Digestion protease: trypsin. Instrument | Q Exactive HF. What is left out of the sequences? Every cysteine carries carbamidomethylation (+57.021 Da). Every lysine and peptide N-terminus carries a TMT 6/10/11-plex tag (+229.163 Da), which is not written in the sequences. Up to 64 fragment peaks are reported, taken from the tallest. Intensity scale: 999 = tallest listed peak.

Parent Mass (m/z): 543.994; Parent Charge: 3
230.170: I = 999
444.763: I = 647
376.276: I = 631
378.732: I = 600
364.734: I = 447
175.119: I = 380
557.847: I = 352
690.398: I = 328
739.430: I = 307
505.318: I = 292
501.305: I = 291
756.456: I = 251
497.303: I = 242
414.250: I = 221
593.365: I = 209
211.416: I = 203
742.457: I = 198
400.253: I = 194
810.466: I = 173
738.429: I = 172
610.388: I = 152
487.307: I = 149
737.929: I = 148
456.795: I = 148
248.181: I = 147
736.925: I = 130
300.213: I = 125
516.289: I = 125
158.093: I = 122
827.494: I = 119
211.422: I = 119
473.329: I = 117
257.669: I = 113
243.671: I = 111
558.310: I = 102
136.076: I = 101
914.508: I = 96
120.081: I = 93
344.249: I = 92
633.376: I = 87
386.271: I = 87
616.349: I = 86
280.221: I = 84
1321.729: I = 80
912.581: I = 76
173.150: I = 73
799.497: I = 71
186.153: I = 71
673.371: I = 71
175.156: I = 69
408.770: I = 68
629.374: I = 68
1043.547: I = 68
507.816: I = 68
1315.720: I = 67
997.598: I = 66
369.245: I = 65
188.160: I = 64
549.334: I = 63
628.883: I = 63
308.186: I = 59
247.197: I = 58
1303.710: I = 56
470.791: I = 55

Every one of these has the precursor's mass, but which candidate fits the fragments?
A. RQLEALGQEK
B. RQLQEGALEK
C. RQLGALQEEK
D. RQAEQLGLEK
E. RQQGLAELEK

A, namely RQLEALGQEK.

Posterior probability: 99%
Explained peaks: intact tag 230.170 | b2^2 257.669 | y3-18^2 308.186 | y1 376.276 | b4^2 378.732 | b1 386.271 | b5^2 414.250 | b6^2 470.791 | y2-18 487.307 | b2-17 497.303 | y2 505.318 | b3-17 610.388 | y3-17 616.349 | y3 633.376 | y4-17 673.371 | y4 690.398 | b4-17 739.430 | b4 756.456 | a5 799.497 | b5-17 810.466 | b5 827.494 | b7 997.598